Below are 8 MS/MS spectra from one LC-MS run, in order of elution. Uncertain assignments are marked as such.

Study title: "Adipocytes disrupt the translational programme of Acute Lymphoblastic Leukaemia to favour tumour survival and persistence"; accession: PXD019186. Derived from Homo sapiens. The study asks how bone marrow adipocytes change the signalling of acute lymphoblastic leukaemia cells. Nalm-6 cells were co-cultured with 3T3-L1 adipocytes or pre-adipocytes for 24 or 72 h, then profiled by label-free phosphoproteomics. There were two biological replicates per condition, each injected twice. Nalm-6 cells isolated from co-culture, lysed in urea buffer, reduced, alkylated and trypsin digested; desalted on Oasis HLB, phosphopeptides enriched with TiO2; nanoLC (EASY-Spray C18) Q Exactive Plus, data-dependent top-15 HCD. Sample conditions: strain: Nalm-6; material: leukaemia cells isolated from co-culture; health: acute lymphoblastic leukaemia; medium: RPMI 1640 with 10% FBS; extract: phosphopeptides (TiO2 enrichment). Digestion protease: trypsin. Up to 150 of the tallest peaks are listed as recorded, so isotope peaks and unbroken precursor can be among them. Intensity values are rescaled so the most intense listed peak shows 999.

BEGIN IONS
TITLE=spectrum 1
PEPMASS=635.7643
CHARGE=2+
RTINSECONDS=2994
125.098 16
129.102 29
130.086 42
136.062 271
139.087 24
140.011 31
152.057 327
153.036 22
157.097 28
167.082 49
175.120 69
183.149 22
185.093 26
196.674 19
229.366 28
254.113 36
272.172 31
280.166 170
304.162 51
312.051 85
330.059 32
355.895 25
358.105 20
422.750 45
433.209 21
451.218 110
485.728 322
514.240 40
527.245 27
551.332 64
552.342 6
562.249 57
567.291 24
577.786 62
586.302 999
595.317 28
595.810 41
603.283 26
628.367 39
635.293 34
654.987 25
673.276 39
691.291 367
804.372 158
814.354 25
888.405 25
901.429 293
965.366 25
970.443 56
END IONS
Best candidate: TTS(+79.97)PLEEEER
Certainty: strong
Also possible: TT(+79.97)SPLEEEER (very weak)
Backbone bonds with an ion: 7 of 9
Source protein: Apoptotic chromatin condensation inducer in the nucleus (ACIN1, Q9UKV3)
Taxon: Homo sapiens
Assignments for the first candidate: y1 at 175.120; y2 at 304.162; y3 at 433.209; y4 at 562.249; y5 at 691.291; y6 at 804.372; y7 at 901.429; y7^2+ at 451.218; y5-18 at 673.276; y8-98 at 970.443; y8-98^2+ at 485.728; b2-18 at 185.093

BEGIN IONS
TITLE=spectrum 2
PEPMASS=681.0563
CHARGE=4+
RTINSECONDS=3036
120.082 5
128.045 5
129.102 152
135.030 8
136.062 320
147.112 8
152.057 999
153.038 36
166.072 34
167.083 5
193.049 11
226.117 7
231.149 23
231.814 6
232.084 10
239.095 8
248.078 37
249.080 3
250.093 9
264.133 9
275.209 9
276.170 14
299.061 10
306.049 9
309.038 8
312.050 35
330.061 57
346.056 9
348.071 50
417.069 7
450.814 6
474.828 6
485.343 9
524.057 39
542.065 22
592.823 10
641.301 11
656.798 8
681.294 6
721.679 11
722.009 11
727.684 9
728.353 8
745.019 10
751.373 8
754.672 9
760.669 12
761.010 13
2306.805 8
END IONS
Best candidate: KFPS(+79.97)PPHSSNGHSPQDTSTS(+79.97)PIKK
Certainty: very weak
Also possible: KFPSPPHSSNGHS(+79.97)PQDTSTS(+79.97)PIKK (very weak); KFPS(+79.97)PPHSSNGHS(+79.97)PQDTSTSPIKK (very weak)
Assignments for the first candidate: y1 at 147.112; y2 at 275.209; y4 at 485.343; y11^2+ at 641.301; b2 at 276.170; y1-18 at 129.102; imm(F) at 120.082

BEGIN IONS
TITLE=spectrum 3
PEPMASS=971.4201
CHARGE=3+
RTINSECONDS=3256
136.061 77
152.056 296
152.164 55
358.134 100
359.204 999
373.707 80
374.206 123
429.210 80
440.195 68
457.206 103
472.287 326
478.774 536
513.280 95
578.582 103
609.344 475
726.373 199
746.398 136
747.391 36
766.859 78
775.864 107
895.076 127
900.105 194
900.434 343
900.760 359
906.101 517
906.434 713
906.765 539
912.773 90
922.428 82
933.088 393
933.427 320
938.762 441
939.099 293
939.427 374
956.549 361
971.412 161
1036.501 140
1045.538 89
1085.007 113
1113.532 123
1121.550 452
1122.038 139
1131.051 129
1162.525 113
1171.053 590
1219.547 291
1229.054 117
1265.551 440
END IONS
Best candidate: SGSGSVGNGSSRYS(+79.97)PSQNS(+79.97)PIHHIPSR
Certainty: weak
Also possible: SGSGSVGNGS(+79.97)SRYSPSQNS(+79.97)PIHHIPSR (very weak); SGSGSVGNGSS(+79.97)RYSPSQNS(+79.97)PIHHIPSR (very weak)
Assignments for the first candidate: y3 at 359.204; y4 at 472.287; y5 at 609.344; y6 at 746.398; y6^2+ at 373.707; y8 at 956.549; y8^2+ at 478.774; y9-98^2+ at 513.280; y13-98^2+ at 726.373; y13-17^2+ at 766.859; y19-98^2+ at 1085.007; b5-18 at 358.134; b6-18 at 457.206; b14-98 at 1265.551; precursor-98^3+ at 938.762; precursor-98^3+ M+1 at 939.099; precursor-98^3+ M+2 at 939.427

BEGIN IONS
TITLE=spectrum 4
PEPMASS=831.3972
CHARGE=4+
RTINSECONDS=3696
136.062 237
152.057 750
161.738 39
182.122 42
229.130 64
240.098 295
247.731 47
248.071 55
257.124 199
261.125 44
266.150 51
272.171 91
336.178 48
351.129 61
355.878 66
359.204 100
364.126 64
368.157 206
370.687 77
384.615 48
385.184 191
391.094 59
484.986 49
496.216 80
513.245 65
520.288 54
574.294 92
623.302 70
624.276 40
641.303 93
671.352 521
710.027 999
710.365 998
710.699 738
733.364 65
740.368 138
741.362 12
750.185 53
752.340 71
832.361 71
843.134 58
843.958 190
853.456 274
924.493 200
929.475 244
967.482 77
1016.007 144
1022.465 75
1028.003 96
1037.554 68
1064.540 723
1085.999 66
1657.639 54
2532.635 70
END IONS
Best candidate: QQQQQQQQQQQQQQHSAVLALS(+79.97)PSQSPR
Certainty: strong
Backbone bonds with an ion: 9 of 27
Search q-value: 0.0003
Source protein: Histone-lysine N-methyltransferase 2D (KMT2D, O14686)
Taxon: Homo sapiens
Assignments: y2 at 272.171; y3 at 359.204; y5 at 574.294; y6 at 671.352; y6^2+ at 336.178; y9 at 1022.465; b2 at 257.124; b3 at 385.184; b4 at 513.245; b5 at 641.303; y7-98 at 740.368; y7-98^2+ at 370.687; y8-98 at 853.456; y9-98 at 924.493; b2-17 at 240.098; b3-17 at 368.157; b4-17 at 496.216; b5-17 at 624.276; b6-17 at 752.340; b18-17^2+ at 1085.999; a2 at 229.130

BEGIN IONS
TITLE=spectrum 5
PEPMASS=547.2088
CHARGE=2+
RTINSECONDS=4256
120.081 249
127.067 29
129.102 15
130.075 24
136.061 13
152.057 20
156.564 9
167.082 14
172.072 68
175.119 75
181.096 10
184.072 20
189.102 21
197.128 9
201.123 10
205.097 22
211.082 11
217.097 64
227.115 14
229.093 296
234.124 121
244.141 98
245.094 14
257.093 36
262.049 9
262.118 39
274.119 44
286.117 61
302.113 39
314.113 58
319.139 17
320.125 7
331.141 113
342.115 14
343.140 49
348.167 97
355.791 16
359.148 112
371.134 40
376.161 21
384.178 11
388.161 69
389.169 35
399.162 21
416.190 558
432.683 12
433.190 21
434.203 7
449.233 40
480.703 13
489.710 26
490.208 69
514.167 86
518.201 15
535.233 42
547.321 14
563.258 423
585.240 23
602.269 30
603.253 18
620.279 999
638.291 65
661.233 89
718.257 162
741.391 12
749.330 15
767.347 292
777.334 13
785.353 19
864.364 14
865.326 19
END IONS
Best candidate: GGNFGFGDS(+79.97)R
Certainty: very strong
Backbone bonds with an ion: 6 of 9
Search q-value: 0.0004
Source protein: Heterogeneous nuclear ribonucleoproteins A2/B1 (HNRNPA2B1, P22626)
Taxon: Homo sapiens
Assignments: y1 at 175.119; y2 at 342.115; y4 at 514.167; y5 at 661.233; y6 at 718.257; y7 at 865.326; b3 at 229.093; b4 at 376.161; b5 at 433.190; y2-98 at 244.141; y4-98 at 416.190; y5-98 at 563.258; y6-98 at 620.279; y7-98 at 767.347; y7-98^2+ at 384.178; b3-18 at 211.082; a4 at 348.167; int GN at 172.072; int FG at 205.097; int NF-28 at 234.124; int NF at 262.118; int GNF at 319.139; int FGD at 320.125; imm(F) at 120.081

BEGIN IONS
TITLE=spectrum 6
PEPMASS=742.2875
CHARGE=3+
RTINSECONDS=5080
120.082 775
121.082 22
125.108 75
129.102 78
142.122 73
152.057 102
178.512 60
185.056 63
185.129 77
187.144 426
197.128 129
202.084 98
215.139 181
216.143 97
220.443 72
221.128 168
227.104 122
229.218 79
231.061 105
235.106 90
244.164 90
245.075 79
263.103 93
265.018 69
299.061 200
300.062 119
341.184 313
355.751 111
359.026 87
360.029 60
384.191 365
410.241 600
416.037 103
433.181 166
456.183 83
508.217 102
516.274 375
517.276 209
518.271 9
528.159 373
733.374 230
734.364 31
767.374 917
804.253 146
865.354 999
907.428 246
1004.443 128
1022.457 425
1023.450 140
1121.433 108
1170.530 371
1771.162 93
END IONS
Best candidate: EADDDEEVDDNIPEMPS(+79.97)PK
Certainty: weak
Assignments: y2 at 244.164; y4 at 508.217; y7 at 865.354; y7^2+ at 433.181; b7 at 804.253; y1-18 at 129.102; y4-98 at 410.241; y7-98 at 767.374; y7-98^2+ at 384.191; b5-18 at 528.159

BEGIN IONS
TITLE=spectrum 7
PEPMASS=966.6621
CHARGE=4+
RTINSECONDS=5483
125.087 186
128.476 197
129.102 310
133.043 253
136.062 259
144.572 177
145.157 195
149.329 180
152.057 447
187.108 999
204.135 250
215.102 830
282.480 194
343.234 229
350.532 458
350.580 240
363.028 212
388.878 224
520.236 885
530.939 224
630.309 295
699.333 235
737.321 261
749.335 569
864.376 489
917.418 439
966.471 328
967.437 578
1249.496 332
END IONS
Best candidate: DVISNTSDVIGTC(+57.02)EAADVAQKVDEDS(+79.97)AEDTQSNDGK
Certainty: very weak
Also possible: DVISNTS(+79.97)DVIGTC(+57.02)EAADVAQKVDEDSAEDTQSNDGK (very weak); DVISNTSDVIGT(+79.97)C(+57.02)EAADVAQKVDEDSAEDTQSNDGK (very weak); DVIS(+79.97)NTSDVIGTC(+57.02)EAADVAQKVDEDSAEDTQSNDGK (very weak)
Assignments for the first candidate: y2 at 204.135; y5 at 520.236; y7 at 749.335; y8 at 864.376; b2 at 215.102; b6 at 630.309; y1-18 at 129.102; b7-18 at 699.333; a2 at 187.108; imm(C(cam)) at 133.043

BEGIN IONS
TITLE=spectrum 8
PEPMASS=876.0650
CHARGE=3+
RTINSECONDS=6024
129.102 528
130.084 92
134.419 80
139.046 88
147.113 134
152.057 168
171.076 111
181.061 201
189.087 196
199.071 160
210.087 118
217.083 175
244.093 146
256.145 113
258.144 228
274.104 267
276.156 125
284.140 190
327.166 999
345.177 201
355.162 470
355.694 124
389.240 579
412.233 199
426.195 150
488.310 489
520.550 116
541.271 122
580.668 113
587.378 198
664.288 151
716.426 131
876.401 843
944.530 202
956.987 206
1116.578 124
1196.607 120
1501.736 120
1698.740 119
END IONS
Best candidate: ESGVAGDPWKEET(+79.97)DTDLEVVLEK
Certainty: moderate
Also possible: ESGVAGDPWKEETDT(+79.97)DLEVVLEK (very weak)
Source protein: Lysine-rich nucleolar protein 1 (KNOP1, Q1ED39)
Taxon: Homo sapiens
Assignments for the first candidate: y1 at 147.113; y2 at 276.156; y3 at 389.240; y4 at 488.310; y5 at 587.378; y6 at 716.426; y8 at 944.530; b2 at 217.083; b3 at 274.104; y1-18 at 129.102; y2-18 at 258.144; y13-98 at 1501.736; y16-98^2+ at 956.987; b2-18 at 199.071; b4-18 at 355.162; b5-18 at 426.195; a2 at 189.087; int AGD at 244.093; int PW-28 at 256.145; int PW at 284.140; int PWK at 412.233